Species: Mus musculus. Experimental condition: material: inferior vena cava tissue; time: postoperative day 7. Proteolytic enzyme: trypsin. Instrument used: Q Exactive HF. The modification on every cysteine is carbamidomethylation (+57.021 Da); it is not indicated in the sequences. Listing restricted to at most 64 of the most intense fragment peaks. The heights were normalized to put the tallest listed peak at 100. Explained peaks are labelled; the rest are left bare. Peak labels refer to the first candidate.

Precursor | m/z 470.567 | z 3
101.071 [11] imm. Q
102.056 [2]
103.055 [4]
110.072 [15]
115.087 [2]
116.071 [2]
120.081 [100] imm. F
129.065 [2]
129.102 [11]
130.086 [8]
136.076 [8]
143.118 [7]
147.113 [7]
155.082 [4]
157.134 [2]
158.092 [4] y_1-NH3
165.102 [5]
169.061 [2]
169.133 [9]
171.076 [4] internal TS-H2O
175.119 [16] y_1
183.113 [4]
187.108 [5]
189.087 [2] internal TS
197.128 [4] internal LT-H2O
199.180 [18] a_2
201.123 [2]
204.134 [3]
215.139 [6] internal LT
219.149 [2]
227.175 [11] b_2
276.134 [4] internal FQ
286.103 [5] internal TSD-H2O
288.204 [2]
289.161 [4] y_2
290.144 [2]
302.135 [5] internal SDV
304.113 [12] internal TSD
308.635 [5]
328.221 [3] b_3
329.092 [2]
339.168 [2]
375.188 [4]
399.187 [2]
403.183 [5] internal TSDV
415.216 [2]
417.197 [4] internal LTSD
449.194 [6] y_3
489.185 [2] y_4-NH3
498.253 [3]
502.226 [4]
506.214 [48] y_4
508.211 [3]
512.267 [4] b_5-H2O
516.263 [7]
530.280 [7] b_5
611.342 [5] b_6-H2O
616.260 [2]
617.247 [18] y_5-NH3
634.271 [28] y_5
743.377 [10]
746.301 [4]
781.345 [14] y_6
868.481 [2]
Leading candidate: ILTSDVFQGCNR
Probability correct: 99%
Next best: none
PTMs: only the fixed ones; Theoretical neutral mass: 1408.6769 Da; Cleavages seen: 9 of 11; Protein match: von Willebrand factor (Vwf, Q8CIZ8); Residues: 1062-1073; Precursor neutral mass: 1408.679 Da; Order not shown by the fragments: S4-D5